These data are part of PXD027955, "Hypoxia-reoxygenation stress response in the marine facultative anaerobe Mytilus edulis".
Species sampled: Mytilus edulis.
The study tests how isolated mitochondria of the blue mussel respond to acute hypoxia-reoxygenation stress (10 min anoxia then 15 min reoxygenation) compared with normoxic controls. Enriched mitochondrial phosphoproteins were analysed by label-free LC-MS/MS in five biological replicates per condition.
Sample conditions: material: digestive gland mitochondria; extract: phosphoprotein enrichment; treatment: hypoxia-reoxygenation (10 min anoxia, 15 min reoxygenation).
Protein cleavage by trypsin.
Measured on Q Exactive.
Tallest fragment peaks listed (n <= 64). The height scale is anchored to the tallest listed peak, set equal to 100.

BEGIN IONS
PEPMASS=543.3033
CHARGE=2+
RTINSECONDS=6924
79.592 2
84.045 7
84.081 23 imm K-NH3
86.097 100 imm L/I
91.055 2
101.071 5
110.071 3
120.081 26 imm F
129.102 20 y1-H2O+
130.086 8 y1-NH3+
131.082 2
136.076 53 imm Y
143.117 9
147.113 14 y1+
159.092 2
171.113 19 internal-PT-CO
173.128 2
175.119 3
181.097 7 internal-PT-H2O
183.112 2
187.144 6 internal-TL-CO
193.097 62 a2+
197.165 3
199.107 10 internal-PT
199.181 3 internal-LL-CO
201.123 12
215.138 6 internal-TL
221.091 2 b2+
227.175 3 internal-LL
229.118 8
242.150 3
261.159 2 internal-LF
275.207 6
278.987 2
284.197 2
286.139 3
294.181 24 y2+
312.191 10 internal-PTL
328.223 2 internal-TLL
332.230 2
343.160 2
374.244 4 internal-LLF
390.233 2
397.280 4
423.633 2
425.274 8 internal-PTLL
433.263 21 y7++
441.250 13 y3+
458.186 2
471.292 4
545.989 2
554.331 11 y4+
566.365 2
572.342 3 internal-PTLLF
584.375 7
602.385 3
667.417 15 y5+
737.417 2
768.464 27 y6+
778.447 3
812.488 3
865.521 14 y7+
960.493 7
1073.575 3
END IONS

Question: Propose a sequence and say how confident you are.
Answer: GYPTLLFFK (99%)

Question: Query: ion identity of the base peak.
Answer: The peak at m/z 86.097 is assigned to imm L/I, which represents the immonium ion of leucine or isoleucine.

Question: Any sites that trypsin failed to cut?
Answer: Zero.

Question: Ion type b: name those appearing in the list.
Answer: b2.